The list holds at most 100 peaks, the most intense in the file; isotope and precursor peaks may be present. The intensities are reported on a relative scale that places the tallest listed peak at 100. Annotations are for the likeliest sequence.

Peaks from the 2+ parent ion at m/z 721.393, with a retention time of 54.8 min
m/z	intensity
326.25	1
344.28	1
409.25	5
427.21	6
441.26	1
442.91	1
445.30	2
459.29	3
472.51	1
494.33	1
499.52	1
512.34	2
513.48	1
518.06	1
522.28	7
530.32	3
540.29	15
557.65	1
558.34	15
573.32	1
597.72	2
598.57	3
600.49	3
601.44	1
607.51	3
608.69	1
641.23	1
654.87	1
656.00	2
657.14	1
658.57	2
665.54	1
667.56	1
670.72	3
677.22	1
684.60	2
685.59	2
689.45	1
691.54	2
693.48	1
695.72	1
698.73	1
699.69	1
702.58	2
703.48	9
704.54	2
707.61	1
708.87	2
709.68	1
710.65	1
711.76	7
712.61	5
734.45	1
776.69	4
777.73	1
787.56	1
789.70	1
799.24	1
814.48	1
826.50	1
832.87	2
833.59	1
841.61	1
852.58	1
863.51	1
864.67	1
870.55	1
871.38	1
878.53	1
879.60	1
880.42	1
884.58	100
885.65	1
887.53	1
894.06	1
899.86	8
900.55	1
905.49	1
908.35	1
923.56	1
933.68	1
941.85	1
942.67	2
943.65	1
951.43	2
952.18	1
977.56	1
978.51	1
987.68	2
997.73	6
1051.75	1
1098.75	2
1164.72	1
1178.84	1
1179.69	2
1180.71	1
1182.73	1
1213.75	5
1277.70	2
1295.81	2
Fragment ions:
| m/z | ion |
|---|---|
| 884.58 | y8 |
| 997.73 | y9 |
| 1213.75 | y11 |
| 607.51 | y11^2 |
| 558.34 | b5 |
| 598.57 | y11-H2O^2 |
| 427.21 | b4-H2O |
| 540.29 | b5-H2O |
| 530.32 | a5 |
| 885.65 | y8+i |
Rank 1: EVDTLPEGEVLIK
Estimated probability: 0.99
PTMs: none; Molecular formula: C64H108N14O23; Explained intensity: 51%; Cleavages seen: 3 of 12; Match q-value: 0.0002; Source protein: Zinc-binding dehydrogenase (CD630_28430, Q183S7); Measured neutral mass: 1440.771 Da

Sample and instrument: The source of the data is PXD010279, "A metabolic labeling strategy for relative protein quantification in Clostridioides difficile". Species of origin: Clostridioides difficile 630. The study establishes 15N metabolic labeling for relative protein quantification in Clostridioides difficile 630Δerm. Cytosolic proteomes of cells grown in complex medium (BHI) and two minimal media (CDMM, CDCM), harvested in late exponential and early stationary phase in biological triplicates, were spiked with a 15N-labelled heavy standard and compared with label-free quantification (NSAF, LFQ). Sample conditions: strain: 630Δerm; material: cells; extract: cytosolic protein fraction; medium: brain heart infusion (BHI) complex medium; time: late exponential phase; internal standard: 15N-labelled cells grown on 15N-CDCM. The digesting enzyme was trypsin. Setup: LTQ Orbitrap Velos, CID. MS2 resolution: low (0.5 m/z tolerance).